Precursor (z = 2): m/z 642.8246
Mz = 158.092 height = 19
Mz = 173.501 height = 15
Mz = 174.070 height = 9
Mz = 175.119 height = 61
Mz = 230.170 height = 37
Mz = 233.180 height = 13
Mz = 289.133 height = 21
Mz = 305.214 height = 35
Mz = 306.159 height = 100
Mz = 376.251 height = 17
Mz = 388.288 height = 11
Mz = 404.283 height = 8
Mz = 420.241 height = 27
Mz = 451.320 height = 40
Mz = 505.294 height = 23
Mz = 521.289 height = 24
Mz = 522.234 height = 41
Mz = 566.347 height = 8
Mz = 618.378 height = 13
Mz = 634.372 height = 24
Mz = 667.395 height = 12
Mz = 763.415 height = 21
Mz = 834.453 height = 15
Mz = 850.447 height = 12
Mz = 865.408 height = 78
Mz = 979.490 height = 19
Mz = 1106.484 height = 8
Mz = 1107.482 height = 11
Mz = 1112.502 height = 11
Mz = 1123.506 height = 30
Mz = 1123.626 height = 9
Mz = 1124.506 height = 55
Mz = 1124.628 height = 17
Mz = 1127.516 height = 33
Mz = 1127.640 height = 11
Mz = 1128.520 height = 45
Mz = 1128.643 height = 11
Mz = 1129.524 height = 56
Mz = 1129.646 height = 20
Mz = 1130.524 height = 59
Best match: [TMTpro]-DTLESEMR (prob. 0.99)
Calculated monoisotopic mass: 1283.6352 Da
Source protein: DnaJ heat shock protein family (Hsp40) member C13 (Dnajc13, A0A8I6AFJ7)
Protein's organism: Rattus norvegicus
Order not shown by the fragments: none
Peak labels:
175.119,y1
306.159,y2
522.234,y4
865.408,y7
420.241,b1
521.289,b2
634.372,b3
763.415,b4
850.447,b5
979.490,b6
158.092,y1-NH3
289.133,y2-NH3
305.214,cleaved tag

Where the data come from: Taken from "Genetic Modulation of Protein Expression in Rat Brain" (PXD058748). Sample organism: Rattus norvegicus. Sample details: material: whole brain. The sample was digested using trypsin. Spectra were recorded on Orbitrap Fusion using HCD fragmentation.